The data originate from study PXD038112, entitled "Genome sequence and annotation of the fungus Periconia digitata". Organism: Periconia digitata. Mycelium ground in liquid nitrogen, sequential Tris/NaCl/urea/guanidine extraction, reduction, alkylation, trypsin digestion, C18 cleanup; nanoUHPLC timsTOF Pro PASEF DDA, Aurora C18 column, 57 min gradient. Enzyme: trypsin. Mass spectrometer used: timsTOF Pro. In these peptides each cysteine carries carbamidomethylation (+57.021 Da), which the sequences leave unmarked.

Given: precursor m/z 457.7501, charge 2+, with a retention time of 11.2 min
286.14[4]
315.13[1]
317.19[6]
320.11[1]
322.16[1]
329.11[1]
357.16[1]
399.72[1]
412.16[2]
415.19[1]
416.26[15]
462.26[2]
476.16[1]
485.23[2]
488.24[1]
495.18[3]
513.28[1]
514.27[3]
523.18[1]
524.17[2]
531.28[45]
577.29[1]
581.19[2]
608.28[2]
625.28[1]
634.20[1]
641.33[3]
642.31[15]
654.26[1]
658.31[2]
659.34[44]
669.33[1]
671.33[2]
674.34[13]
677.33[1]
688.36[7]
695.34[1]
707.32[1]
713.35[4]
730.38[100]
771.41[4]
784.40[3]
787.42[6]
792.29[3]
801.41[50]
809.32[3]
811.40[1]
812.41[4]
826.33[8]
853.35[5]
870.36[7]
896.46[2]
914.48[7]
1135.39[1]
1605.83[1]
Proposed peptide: LAAQDVAAR (confident, 99%)
Chemical formula: C38H67N13O13
Mass error: -13.6 ppm
Explained intensity: 70%
Cleavages seen: 6 of 8
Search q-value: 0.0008
Protein: 40S ribosomal protein S14 (PDIGIT_LOCUS13652, A0A9W4XW87)
Precursor neutral mass: 913.486 Da
Specificity: one end was not made by the enzyme
Residues the ladder does not order: A7-R9
What each peak is:
286.14[4] (n/a)
315.13[1] (internal AQD)
317.19[6] (y(3))
320.11[1] (n/a)
322.16[1] (n/a)
329.11[1] (n/a)
357.16[1] (n/a)
399.72[1] (n/a)
412.16[2] (n/a)
415.19[1] (n/a)
416.26[15] (y(4))
462.26[2] (n/a)
476.16[1] (n/a)
485.23[2] (n/a)
488.24[1] (n/a)
495.18[3] (n/a)
513.28[1] (n/a)
514.27[3] (n/a)
523.18[1] (n/a)
524.17[2] (n/a)
531.28[45] (y(5))
577.29[1] (n/a)
581.19[2] (n/a)
608.28[2] (n/a)
625.28[1] (n/a)
634.20[1] (n/a)
641.33[3] (y(6)-H2O)
642.31[15] (y(6)-NH3)
654.26[1] (n/a)
658.31[2] (n/a)
659.34[44] (y(6))
669.33[1] (n/a)
671.33[2] (n/a)
674.34[13] (n/a)
677.33[1] (n/a)
688.36[7] (n/a)
695.34[1] (n/a)
707.32[1] (n/a)
713.35[4] (y(7)-NH3)
730.38[100] (y(7))
771.41[4] (n/a)
784.40[3] (n/a)
787.42[6] (n/a)
792.29[3] (n/a)
801.41[50] (y(8))
809.32[3] (n/a)
811.40[1] (n/a)
812.41[4] (n/a)
826.33[8] (n/a)
853.35[5] (n/a)
870.36[7] (n/a)
896.46[2] (n/a)
914.48[7] (n/a)
1135.39[1] (n/a)
1605.83[1] (n/a)